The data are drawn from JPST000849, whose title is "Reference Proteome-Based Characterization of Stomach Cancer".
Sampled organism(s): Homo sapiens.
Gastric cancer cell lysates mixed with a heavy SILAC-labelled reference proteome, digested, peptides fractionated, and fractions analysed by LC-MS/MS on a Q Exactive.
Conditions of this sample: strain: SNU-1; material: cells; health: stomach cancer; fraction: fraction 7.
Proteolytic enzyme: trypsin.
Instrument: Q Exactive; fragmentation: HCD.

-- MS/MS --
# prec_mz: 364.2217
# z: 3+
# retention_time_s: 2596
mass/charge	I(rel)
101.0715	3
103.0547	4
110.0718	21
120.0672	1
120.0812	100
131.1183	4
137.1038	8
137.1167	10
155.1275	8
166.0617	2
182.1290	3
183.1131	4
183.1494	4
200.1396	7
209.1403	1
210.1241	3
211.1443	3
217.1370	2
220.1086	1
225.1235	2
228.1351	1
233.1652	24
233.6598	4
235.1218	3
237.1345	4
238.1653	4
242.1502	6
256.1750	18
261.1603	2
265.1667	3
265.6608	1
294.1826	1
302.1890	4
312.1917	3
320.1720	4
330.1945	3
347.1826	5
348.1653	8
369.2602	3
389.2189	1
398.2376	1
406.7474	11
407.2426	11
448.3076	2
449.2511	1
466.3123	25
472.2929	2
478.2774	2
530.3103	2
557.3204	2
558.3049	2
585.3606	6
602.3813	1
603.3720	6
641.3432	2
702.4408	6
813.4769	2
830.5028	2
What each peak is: 155.1275 is y1 +K(+8), 256.1750 is y2 +T, 369.2602 is y3 +I, 466.3123 is y4 +P, 233.6598 is y4^2, 603.3720 is y5 +H, 302.1890 is y5^2, 702.4408 is y6 +V, 830.5028 is y7 +Q, 472.2929 is y8^2 +I, 261.1603 is b2 +FI, 389.2189 is b3 +Q, 137.1167 is y1-H2O, 238.1653 is y2-H2O, 585.3606 is y5-H2O, 813.4769 is y7-NH3, 406.7474 is y7-H2O^2, 407.2426 is y7-NH3^2, 233.1652 is a2, 183.1494 is internal-PI-CO, 200.1396 is internal-QV-CO, 209.1403 is internal-VH-CO, 211.1443 is internal-PI, 228.1351 is internal-QV, 235.1218 is internal-HP, 237.1345 is internal-VH, 242.1502 is internal-IQ, 294.1826 is internal-PIT-H2O, 312.1917 is internal-PIT, 449.2511 is internal-HPIT, 478.2774 is internal-IQVH, 101.0715 is immonium Q, 110.0718 is immonium H, 120.0812 is immonium F
Suggested sequence: FIQVHPITK(+8) - confident, 99%
Elemental formula: C46[13C]6H83N11[15N]2O12
Matched intensity: 82%
Bond coverage: 8 of 8
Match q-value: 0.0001
From protein: RNA-binding protein 12 (RBM12, Q9NTZ6)
Protein positions: 499-507
Species: Homo sapiens
Observed mass: 1089.643 Da
Stretches of unproven order: none